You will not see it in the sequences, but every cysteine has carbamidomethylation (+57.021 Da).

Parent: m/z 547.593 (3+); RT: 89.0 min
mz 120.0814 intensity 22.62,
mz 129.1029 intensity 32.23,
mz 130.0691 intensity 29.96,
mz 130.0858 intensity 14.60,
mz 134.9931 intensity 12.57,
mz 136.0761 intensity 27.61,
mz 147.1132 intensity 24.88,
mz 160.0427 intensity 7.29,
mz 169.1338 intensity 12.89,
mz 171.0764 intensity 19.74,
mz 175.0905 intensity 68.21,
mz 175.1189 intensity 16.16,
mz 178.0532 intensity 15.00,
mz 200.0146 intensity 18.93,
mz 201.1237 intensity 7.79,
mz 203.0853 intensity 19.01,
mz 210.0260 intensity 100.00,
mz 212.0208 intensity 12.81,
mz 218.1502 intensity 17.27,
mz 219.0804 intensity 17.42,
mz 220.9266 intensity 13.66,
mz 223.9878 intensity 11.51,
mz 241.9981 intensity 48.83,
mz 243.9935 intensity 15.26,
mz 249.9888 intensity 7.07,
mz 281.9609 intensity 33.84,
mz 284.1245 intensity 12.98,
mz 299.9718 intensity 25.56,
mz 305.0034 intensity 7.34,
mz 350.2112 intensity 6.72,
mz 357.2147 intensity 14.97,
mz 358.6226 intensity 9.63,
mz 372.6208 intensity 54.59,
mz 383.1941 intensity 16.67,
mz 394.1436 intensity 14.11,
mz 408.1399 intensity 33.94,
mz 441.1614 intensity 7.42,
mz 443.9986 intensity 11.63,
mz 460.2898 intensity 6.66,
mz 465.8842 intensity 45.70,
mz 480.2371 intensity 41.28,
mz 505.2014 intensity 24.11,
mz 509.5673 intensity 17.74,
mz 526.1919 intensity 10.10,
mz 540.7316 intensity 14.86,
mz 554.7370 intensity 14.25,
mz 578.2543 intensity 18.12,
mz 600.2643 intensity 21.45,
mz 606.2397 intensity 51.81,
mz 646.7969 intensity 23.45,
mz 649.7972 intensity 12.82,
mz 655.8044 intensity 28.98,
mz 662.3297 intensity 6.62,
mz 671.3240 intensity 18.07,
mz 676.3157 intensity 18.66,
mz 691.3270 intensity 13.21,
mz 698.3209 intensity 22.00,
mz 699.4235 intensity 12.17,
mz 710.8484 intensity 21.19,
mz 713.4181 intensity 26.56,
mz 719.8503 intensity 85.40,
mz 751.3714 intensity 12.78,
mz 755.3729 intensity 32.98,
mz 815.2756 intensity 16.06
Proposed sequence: MAPYNEAIPADVIAK with a calcium ion in place of two protons (+37.947 Da); the site is not settled
Estimated probability: 90%
Close rivals: none
Precursor neutral mass: 1639.757 Da
Fragment annotation:
ion	m/z
y1-H2O	129.10
y1-NH3	130.09
imm Y	136.08
y1	147.11
a2	175.09
y2-NH3	201.12
b2	203.09
y2	218.15
int(PAD)	284.12
y7^2	357.21
int(PADV)	383.19
y13^3	480.24
y12^2	671.32
y13-H2O^2	710.85
y7	713.42
y13^2	719.85
y14^2	755.37
b7	815.28

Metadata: Digestion was done with trypsin. The measurements were made on Q Exactive.